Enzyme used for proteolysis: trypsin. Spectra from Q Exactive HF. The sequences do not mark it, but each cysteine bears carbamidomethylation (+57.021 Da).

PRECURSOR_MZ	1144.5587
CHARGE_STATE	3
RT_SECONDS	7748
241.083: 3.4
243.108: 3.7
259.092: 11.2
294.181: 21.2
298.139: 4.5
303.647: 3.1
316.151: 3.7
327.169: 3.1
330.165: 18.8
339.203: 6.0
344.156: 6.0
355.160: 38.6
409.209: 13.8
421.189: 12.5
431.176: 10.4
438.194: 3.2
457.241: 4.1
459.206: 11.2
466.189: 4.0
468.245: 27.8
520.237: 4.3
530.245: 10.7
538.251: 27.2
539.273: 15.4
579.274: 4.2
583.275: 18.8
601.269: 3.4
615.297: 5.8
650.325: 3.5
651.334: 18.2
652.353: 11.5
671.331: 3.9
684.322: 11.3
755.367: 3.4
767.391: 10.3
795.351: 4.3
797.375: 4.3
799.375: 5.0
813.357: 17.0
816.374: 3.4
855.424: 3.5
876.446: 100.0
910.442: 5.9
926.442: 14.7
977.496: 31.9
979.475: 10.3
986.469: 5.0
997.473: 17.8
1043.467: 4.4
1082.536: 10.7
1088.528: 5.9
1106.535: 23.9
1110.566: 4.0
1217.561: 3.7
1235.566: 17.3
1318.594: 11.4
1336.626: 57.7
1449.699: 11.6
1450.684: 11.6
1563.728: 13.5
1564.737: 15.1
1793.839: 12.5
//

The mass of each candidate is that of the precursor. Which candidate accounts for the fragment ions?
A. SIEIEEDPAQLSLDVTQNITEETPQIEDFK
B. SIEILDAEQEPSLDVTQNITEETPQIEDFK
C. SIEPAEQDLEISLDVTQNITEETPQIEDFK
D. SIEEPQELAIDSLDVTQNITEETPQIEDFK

The answer is D.

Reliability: secure, 99%
Fragment matches: EE-H2O internal 241.083 | QN internal 243.108 | EE internal 259.092 | y2 294.181 | IDS-H2O internal 298.139 | IDS internal 316.151 | TPQ internal 327.169 | b3 330.165 | PQI internal 339.203 | TQN internal 344.156 | EPQ internal 355.160 | y3 409.209 | DSLD internal 431.176 | TQNI internal 457.241 | b4 459.206 | PQEL internal 468.245 | y4-H2O 520.237 | y4 538.251 | PQIED internal 583.275 | y5 651.334 | b6 684.322 | b7-H2O 795.351 | b7 813.357 | y7 876.446 | b8 926.442 | y8 977.496 | b9-H2O 979.475 | b9 997.473 | y9-H2O 1088.528 | y9 1106.535 | b10 1110.566 | y10-H2O 1217.561 | y10 1235.566 | y11-H2O 1318.594 | y11 1336.626 | y12 1449.699 | y13 1563.728 | y13 M+1 1564.737